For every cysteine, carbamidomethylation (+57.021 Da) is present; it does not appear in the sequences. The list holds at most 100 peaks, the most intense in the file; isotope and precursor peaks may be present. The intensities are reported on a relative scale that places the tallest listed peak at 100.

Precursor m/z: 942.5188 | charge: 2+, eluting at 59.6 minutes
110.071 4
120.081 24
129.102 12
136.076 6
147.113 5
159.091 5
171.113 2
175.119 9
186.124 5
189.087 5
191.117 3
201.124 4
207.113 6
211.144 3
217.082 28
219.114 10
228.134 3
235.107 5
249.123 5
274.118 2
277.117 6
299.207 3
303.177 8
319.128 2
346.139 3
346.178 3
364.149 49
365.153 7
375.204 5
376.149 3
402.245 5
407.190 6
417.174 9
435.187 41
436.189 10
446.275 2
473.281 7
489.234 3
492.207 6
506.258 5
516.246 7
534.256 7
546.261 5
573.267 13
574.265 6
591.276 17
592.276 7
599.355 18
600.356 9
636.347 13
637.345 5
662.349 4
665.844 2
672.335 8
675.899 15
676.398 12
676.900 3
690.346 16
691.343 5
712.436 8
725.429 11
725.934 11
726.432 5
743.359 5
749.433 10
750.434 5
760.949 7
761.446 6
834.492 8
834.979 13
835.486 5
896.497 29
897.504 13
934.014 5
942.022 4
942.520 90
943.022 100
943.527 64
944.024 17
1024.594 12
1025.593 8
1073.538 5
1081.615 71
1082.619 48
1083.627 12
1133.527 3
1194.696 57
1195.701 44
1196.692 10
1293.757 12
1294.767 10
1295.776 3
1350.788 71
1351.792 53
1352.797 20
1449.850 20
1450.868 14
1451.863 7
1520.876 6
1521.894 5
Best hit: SEFAVGVIGKFIYAVAGR (prob. 0.99)
Modifications: none
Molecular formula: C89H138N22O23
Calculated mass: 1883.0305 Da
Species: Homo sapiens
Measured neutral mass: 1883.023 Da
Peak assignments: 943.022: parent++ isotope, 942.520: parent++, 1081.615: y10+, 1350.788: y13+, 943.527: parent++ 2nd isotope, 1194.696: y11+, 1351.792: y13+ isotope, 364.149: b3+, 1082.619: y10+ isotope, 1195.701: y11+ isotope, 435.187: b4+, 896.497: y8+, 217.082: b2+, 120.081: imm F, 1352.797: y13+ 2nd isotope, 1449.850: y14+, 591.276: b6+, 944.024: parent++ 3rd isotope, 690.346: b7+, 675.899: y13++, 897.504: y8+ isotope, 573.267: b6-H2O+, 636.347: y6+, 676.398: y13++ isotope, 1293.757: y12+, 1024.594: y9+, 1083.627: y10+ 2nd isotope, 725.934: y14++ isotope, 725.429: y14++, 1294.767: y12+ isotope, 219.114: internal-FA, 436.189: b4+ isotope, 749.433: y7+, 175.119: y1+, 417.174: b4-H2O+, 303.177: y3+, 834.492: y16++, 672.335: b7-H2O+, 1025.593: y9+ isotope, 473.281: y5+, 534.256: b5+, 592.276: b6+ isotope, 760.949: y15++, 365.153: b3+ isotope, 516.246: b5-H2O+, 761.446: y15++ isotope, 1520.876: y15+, 136.076: imm Y, 407.190: a4+, 277.117: internal-EF, 207.113: internal-YA-CO, 506.258: a5+, 189.087: a2+, 235.107: internal-YA, 249.123: internal-EF-CO, 637.345: y6+ isotope, 375.204: internal-FAVG, 402.245: y4+, 186.124: internal-GK, 726.432: y14++ 2nd isotope, 750.434: y7+ isotope, 934.014: parent-NH3++, 662.349: a7+, 676.900: y13++ 2nd isotope, 1295.776: y12+ 2nd isotope, 191.117: internal-FA-CO, 346.139: b3-H2O+, 228.134: internal-AVG, 299.207: internal-IGK, 446.275: internal-IGKF, 171.113: internal-AV

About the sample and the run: The sample originates from Homo sapiens. Peptides were produced with trypsin as the protease. Precursors were fragmented using HCD.